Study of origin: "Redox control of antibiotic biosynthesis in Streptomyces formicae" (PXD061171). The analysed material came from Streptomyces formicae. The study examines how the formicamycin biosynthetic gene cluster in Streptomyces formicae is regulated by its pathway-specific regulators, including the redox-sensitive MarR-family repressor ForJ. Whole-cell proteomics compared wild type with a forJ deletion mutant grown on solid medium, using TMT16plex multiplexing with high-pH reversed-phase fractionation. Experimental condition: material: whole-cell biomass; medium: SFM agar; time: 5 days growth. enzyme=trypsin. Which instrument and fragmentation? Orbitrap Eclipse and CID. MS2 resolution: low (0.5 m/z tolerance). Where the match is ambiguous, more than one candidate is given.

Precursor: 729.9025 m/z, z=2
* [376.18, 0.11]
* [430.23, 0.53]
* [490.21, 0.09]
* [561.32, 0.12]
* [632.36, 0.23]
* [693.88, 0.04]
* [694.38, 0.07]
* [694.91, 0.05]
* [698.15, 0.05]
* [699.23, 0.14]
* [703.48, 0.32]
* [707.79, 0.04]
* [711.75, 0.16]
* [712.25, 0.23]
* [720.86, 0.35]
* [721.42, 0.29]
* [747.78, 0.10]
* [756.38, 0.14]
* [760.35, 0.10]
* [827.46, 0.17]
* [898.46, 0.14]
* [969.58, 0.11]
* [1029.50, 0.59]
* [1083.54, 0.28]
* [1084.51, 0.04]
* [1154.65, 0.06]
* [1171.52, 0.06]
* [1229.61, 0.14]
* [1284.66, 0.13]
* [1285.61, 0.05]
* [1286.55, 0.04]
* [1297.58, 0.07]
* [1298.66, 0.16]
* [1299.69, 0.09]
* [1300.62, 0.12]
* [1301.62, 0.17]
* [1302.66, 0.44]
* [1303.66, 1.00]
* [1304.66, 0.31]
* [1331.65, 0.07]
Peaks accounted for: 376.18 (b1+), 430.23 (y4+), 490.21 (b2+), 561.32 (b3+), 632.36 (b4+), 699.23 (y7+), 703.48 (b5+), 720.86 (precursor-H2O++), 756.38 (y8+), 760.35 (b6+), 827.46 (y9+), 898.46 (y10+), 969.58 (y11+), 1029.50 (b9+), 1083.54 (y12+), 1084.51 (y12+ 13C), 1154.65 (b11-NH3+), 1171.52 (b11+), 1284.66 (b12+), 1285.61 (b12+ 13C)
Suggested sequence: [TMTpro]-ANAAAGPGDAALR
ID confidence: very strong, 99%
Calculated mass: 1457.7911 Da
Precursor mass error: -0.5 ppm
Measured neutral mass: 1457.790 Da
Order taken from the database: P7-D9